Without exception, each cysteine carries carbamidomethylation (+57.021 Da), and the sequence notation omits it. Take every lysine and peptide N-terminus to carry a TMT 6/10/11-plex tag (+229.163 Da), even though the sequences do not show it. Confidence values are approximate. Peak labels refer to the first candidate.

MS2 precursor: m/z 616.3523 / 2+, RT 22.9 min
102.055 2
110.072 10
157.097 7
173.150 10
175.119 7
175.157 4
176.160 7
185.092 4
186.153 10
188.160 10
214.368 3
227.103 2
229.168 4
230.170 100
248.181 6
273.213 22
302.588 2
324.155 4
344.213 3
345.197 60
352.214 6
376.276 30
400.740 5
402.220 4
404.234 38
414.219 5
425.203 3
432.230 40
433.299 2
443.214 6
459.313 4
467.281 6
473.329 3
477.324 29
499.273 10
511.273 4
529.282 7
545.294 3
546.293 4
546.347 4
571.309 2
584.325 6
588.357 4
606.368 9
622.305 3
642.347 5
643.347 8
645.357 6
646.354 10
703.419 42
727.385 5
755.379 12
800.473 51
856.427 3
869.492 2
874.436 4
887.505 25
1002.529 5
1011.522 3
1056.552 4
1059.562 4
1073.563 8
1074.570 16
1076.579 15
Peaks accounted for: 376.276: y1; 477.324: y2; 606.368: y3; 703.419: y4; 352.214: y4++; 800.473: y5; 400.740: y5++; 887.505: y6; 345.197: b1; 432.230: b2; 529.282: b3; 755.379: b5; 856.427: b6; 459.313: y2-H2O; 588.357: y3-H2O; 869.492: y6-H2O; 414.219: b2-H2O; 511.273: b3-H2O; 404.234: a2; 727.385: a5; 157.097: int SP-CO; 185.092: int SP; 227.103: int PE; 324.155: int PPE; 425.203: int PPET; 102.055: imm E; 230.170: tag ion
Putative peptide: DSPPETK - high
Mods: only the fixed ones | Explained intensity: 68% | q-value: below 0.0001 | Protein match: Myopalladin (Mypn, Q5DTJ9) | Residues: 128-134 | Protein's organism: Mus musculus | Precursor neutral mass: 1230.690 Da

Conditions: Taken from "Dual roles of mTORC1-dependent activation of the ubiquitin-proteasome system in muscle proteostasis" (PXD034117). The sample originates from Mus musculus. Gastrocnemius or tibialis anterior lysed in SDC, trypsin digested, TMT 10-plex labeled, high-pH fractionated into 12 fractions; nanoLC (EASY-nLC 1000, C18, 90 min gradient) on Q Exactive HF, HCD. Experimental condition: material: skeletal muscle. Digest: trypsin. Instrument: Q Exactive HF.